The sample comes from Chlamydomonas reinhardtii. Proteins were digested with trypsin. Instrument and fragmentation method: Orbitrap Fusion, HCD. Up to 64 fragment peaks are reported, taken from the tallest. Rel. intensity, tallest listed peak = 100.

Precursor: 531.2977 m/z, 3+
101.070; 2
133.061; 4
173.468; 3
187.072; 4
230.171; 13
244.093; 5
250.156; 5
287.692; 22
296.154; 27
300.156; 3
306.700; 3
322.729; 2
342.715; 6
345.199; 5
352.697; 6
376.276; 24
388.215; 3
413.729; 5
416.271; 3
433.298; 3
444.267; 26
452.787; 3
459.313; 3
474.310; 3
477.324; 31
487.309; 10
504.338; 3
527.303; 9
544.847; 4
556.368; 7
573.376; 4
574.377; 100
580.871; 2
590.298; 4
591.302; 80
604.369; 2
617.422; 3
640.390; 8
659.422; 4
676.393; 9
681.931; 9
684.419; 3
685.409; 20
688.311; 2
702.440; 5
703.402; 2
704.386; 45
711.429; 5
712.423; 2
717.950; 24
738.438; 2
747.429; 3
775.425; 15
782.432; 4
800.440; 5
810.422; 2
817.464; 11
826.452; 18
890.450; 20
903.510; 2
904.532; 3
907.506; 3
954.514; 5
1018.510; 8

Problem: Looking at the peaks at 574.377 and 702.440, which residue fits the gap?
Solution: Gap: 128.063 | Match: glutamine (Q) | Residue mass: 128.059

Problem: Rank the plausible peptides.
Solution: (+229.16)-DVM(+15.99)LADQPTK(+229.16) [firm]

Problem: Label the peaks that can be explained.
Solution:
ion	m/z
y3	574.377
b3	591.302
b4	704.386
y2	477.324
b2	444.267
y1	376.276
y3^2	287.692
b6	890.450
y4-NH3	685.409
b6-CH4SO	826.452
b5	775.425
cleaved tag	230.171
y5	817.464
b3-CH4SO	527.303
a4	676.393
b7	1018.510
b4-CH4SO	640.390
y3-H2O	556.368
y4-H2O^2	342.715
y5-NH3	800.440
b7-CH4SO	954.514
y4	702.440
b5-CH4SO	711.429
b1	345.199
internal DQ	244.093
internal AD	187.072
y4-H2O	684.419
y2-H2O	459.313
a2	416.271
internal LAD	300.156
a5	747.429
imm Q	101.070

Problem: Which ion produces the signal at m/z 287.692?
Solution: The peak at m/z 287.692 is y3^2: the last 3 residues (PTK), charge 2+.

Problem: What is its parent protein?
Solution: 3-oxoacyl-[acyl-carrier-protein] reductase (CHLRE_12g495850v5, A8JDL8), residues 220 to 229.